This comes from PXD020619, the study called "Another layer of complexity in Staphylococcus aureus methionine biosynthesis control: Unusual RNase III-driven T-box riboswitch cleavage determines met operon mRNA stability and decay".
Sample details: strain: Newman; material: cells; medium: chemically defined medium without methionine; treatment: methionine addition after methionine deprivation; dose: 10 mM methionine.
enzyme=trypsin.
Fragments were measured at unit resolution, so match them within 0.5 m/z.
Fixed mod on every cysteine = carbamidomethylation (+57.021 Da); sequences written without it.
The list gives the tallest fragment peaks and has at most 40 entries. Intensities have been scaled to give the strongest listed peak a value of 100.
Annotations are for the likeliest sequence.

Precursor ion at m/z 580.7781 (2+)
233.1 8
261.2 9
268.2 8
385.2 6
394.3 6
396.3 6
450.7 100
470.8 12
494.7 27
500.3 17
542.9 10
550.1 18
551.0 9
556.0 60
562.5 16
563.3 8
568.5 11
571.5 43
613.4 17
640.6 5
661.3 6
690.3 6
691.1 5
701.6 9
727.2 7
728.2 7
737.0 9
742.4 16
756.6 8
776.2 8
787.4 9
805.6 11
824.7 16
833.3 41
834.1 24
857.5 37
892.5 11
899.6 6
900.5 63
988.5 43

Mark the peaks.
| m/z | ion |
|---|---|
| 385.2 | y3 |
| 500.3 | y4 |
| 613.4 | y5 |
| 742.4 | y6 |
| 857.5 | y7 |
| 988.5 | y8 |
| 494.7 | y8^2+ |
| 661.3 | b6 |
| 571.5 | parent-18^2+ |

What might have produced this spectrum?
* TAMDELDLSR(+10) | 99%

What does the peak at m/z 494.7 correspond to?
The ion y8^2+ accounts for m/z 494.7: the last 8 residues (MDELDLSR), charge 2+.

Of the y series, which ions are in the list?
y3, y4, y5, y6, y7 and y8.